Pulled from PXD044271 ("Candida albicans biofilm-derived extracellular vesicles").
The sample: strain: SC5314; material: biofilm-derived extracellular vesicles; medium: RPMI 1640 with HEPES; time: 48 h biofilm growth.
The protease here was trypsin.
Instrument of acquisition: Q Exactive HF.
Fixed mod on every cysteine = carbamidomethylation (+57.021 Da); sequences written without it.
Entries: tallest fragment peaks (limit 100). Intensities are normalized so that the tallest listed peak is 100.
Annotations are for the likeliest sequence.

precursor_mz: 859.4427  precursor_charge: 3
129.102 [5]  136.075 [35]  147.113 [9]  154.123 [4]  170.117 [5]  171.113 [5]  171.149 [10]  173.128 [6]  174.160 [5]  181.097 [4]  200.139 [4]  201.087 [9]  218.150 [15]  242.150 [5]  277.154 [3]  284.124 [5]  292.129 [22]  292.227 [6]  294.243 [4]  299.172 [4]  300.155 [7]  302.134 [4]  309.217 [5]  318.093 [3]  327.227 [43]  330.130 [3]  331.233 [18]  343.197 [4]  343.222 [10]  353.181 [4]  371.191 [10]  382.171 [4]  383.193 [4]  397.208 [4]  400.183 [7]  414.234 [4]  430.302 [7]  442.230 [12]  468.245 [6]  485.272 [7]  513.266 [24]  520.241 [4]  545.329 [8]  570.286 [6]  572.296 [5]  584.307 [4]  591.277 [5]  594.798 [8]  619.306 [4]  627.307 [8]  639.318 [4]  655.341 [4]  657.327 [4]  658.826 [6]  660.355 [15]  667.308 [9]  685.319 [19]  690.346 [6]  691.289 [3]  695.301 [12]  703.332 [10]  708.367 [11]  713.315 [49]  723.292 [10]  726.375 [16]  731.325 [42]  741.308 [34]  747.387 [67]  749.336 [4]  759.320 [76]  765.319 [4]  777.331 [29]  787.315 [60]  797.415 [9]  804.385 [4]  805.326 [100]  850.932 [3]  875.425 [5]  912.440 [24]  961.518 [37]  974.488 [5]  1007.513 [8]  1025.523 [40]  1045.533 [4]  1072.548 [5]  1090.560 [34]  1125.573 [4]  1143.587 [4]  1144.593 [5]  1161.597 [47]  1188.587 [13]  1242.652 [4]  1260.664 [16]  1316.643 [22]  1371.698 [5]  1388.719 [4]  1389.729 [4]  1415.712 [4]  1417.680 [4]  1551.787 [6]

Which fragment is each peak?
129.102	y1-H2O
136.075	imm(Y)
147.113	y1
171.113	GI internal
200.139	y2-H2O
201.087	EA internal
218.150	y2
242.150	b3
277.154	IY internal
284.124	AET-H2O internal
292.129	YQ internal
299.172	QVA internal
300.155	GIE internal
302.134	AET internal
318.093	SDD internal
330.130	DDV internal
331.233	y3
343.197	a4
353.181	b4-H2O
371.191	b4
414.234	a5
430.302	y4
442.230	b5
485.272	a6
513.266	b6
520.241	DIYQ internal
545.329	y5
570.286	b7
572.296	y11-H2O²⁺
627.307	b8
660.355	y6
708.367	b9-H2O
726.375	b9
747.387	y7
797.415	b10
912.440	b11
961.518	y9
1007.513	b12-H2O
1025.523	b12
1072.548	y10-H2O
1090.560	y10
1143.587	y11-H2O
1144.593	y11-H2O isotope
1161.597	y11
1188.587	b13
1242.652	y12-H2O
1260.664	y12
1316.643	b14
1371.698	y13-NH3
1388.719	y13
1389.729	y13 isotope
1415.712	b15
1551.787	y14

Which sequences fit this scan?
  AGIEAAGGVADIYQVAETLSDDVLAK, probability 99%

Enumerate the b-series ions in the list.
b3, b4, b5, b6, b7, b8, b9, b10, b11, b12, b13, b14 and b15.